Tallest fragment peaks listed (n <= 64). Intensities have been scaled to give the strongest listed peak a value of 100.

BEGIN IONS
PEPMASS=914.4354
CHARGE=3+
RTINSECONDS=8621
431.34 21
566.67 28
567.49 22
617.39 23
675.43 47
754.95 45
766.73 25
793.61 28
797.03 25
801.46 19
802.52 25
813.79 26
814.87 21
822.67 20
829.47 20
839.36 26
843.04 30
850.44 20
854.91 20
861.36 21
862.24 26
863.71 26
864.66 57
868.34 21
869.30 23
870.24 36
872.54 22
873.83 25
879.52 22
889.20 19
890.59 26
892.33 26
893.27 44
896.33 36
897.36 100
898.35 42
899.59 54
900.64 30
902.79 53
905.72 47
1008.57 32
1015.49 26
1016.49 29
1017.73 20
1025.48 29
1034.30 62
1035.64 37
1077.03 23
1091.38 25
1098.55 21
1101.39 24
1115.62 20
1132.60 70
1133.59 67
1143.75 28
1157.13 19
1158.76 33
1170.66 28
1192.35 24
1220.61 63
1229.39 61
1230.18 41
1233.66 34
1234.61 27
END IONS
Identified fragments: y4 431.34 | y8 872.54 | y9 +Y 1035.64 | y10 +P 1132.60 | y11 +T 1233.66 | y11 2+ 617.39 | y14 2+ +TQY 813.79 | y18 2+ 1034.30 | y19 2+ +N 1091.38 | y21 2+ +FE 1229.39 | b5 675.43 | b7 +PG 829.47 | b8 +W 1015.49 | b12 2+ 754.95 | y10-NH3 1115.62 | b9-H2O 1098.55 | a7 801.46 | y11 isotope 1234.61
Match: [Carbamidomethyl]-NIFENPGWTTQYTPYQAELAQGR (70%) / something else (30%)
Neutral mass: 2740.284 Da

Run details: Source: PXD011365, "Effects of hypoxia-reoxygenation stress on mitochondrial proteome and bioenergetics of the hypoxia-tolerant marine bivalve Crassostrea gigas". Biological source: Magallana gigas. Sample conditions: material: gill mitochondria; extract: phosphoprotein-enriched mitochondrial proteins. For digestion, trypsin was used. Spectra were acquired by CID fragmentation. MS2 resolution: low (0.5 m/z tolerance).